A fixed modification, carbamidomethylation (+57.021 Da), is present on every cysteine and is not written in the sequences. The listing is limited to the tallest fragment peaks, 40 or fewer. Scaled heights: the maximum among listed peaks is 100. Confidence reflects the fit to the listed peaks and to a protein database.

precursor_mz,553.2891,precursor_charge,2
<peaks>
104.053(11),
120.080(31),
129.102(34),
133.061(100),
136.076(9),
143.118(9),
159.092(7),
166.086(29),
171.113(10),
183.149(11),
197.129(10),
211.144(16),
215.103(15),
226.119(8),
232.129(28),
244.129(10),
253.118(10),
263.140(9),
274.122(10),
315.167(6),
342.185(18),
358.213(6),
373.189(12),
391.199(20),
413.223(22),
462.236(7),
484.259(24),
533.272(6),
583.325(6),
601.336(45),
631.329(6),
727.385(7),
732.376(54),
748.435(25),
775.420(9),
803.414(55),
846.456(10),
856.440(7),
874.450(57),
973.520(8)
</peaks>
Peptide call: KDFPLMAAVN
Probability: 99%
Modified residues: none
Formula: C50H80N12O14S
Precursor mass error: -0.1 ppm
Explained intensity: 79%
Cleavages seen: 7 of 9
Species: Caenorhabditis elegans
Neutral mass: 1104.564 Da
Termini: one end was not made by the enzyme
Order not fixed by the main ion series: K1-D2, P4-L5
Fragment matches:
133.061 y1
874.450 b8
803.414 b7
732.376 b6
601.336 b5
120.080 imm F
232.129 y2
484.259 internal-PLMAA
413.223 internal-PLMA
391.199 b3
342.185 internal-PLM
211.144 internal-PL
215.103 y2-NH3
373.189 b3-H2O
104.053 imm M
183.149 internal-PL-CO
244.129 b2
171.113 internal-AV
274.122 internal-MAA
846.456 a8
143.118 internal-AV-CO
775.420 a7
226.119 b2-H2O
973.520 b9
856.440 b8-H2O
583.325 b5-H2O
358.213 internal-FPL

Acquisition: Organism of origin: Caenorhabditis elegans. Proteins were subjected to digestion with chymotrypsin.